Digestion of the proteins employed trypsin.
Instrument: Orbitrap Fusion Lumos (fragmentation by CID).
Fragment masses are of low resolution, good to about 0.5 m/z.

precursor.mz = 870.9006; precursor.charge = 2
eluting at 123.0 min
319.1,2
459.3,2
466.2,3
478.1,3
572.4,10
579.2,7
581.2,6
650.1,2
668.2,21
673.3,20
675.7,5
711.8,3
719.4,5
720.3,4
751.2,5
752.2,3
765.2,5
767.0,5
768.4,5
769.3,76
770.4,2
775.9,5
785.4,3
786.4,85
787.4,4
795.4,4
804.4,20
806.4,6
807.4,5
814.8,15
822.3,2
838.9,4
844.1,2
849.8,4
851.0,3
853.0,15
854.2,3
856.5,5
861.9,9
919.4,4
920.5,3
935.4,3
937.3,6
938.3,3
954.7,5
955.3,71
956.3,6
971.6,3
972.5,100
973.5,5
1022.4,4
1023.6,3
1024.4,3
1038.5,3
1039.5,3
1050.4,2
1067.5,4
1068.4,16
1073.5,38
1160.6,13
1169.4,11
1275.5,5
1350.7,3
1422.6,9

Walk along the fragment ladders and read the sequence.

Neutral mass 1739.787 Da (precursor m/z 870.9006, 2+).

y series, reading in from the C-terminus, initial value water plus a proton (19.018):
y(n) 319.1: +300.1 = perhaps H + Y, or N + W (order unknown)
y(n) 466.2: +147.1 = possibly F, or M(+15.99)
y(n) 581.2: +115.0 = D
y(n) 668.2: +87.0 = S
y(n) 769.3: +101.1 = T
y(n) 955.3: +186.0 = W
y(n) 1068.4: +113.1 = L/I
y(n) 1169.4: +101.0 = T
Last y ion to whole peptide (MH+): 571.4 = perhaps R + W, after taking off the terminal +229.16 (order unknown)

The b ions, taken from the N-terminus, build up from a proton (1.007):
b2 459.3: +458.3 = perhaps D + N, or Q + T, after taking off the terminal +229.16 (order unknown)
b3 572.4: +113.1 = L/I
b4 673.3: +100.9 = T
b5 786.4: +113.1 = L/I
b6 972.5: +186.1 = W
b7 1073.5: +101.0 = T
b8 1160.6: +87.1 = S
b9 1275.5: +114.9 = D
b10 1422.6: +147.1 = possibly F, or M(+15.99)
Between the last b ion and the whole peptide (MH+ - H2O): 300.2 = perhaps H + Y, or N + W (order unknown)

Reading, N- to C-terminus: [458.3]LTLWTSD[147.1][300.1] (unresolved stretches are given as masses). Leu and Ile weigh the same, so both are written L.

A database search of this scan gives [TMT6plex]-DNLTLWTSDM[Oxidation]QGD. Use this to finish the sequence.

Gap 458.3 -> [TMT6plex]-DN (458.233)
Gap 147.1 -> M[Oxidation] (147.035)
Gap 300.1 -> QGD (300.107)
Calculated mass 1739.788 Da; observed 1739.787 Da.

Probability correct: 99%
Fragment matches:
319.1  y3
459.3  b2
466.2  y4
572.4  b3
581.2  y5
650.1  y6-18
668.2  y6
673.3  b4
751.2  y7-18
768.4  b5-18
769.3  y7
770.4  y7 M+1
786.4  b5
787.4  b5 M+1
861.9  parent-18(2+)
937.3  y8-18
955.3  y8
956.3  y8 M+1
972.5  b6
973.5  b6 M+1
1050.4  y9-18
1068.4  y9
1073.5  b7
1160.6  b8
1169.4  y10
1275.5  b9
1422.6  b10